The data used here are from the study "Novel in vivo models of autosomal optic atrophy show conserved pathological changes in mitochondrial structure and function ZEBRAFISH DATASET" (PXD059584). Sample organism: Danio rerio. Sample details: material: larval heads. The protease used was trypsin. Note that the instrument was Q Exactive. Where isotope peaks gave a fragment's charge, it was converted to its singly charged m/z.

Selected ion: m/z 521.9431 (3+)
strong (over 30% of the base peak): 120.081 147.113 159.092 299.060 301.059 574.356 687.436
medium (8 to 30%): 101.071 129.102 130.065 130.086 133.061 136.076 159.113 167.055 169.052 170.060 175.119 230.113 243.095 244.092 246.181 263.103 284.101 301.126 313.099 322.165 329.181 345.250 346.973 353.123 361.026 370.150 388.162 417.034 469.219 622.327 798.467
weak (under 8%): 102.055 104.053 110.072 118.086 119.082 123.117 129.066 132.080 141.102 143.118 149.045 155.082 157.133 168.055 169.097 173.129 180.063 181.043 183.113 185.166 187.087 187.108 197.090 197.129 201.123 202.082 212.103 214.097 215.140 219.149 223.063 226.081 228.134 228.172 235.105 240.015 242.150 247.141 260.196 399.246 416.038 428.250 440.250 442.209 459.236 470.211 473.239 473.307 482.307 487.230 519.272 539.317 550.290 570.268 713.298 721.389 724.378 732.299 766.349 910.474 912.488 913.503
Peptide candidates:
1. WNSVFDQLTQVVK, probability 99%
Modified residues: none
Elemental formula: C72H110N18O21
Mass error: -1.2 ppm
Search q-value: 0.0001
Observed mass: 1562.807 Da
Residues the ladder does not order: W1-N2, F5-Q7
Peak assignments: y1+ = 147.113 | y2+ = 246.181 | y3+ = 345.250 | y3++ = 173.129 | y4+ = 473.307 | y5+ = 574.356 | y6+ = 687.436 | b2+ = 301.126 | b3+ = 388.162 | b4+ = 487.230 | y1-H2O+ = 129.102 | y1-NH3+ = 130.086 | y2-H2O+ = 228.172 | y7-NH3+ = 798.467 | y7-H2O++ = 399.246 | y8-NH3+ = 913.503 | b2-NH3+ = 284.101 | b3-H2O+ = 370.150 | b4-H2O+ = 469.219 | b6-NH3+ = 732.299 | a4+ = 459.236 | SV-CO internal = 159.113 | SV-H2O internal = 169.097 | SV internal = 187.108 | LT-H2O internal = 197.129 | NS internal = 202.082 | TQ-H2O internal = 212.103 | LT internal = 215.140 | QV internal = 228.134 | TQ internal = 230.113 | FD-CO internal = 235.105 | QL internal = 242.150 | DQ internal = 244.092 | FD internal = 263.103 | TQV internal = 329.181 | TQVV internal = 428.250 | imm Q = 101.071 | imm F = 120.081 | imm W = 159.092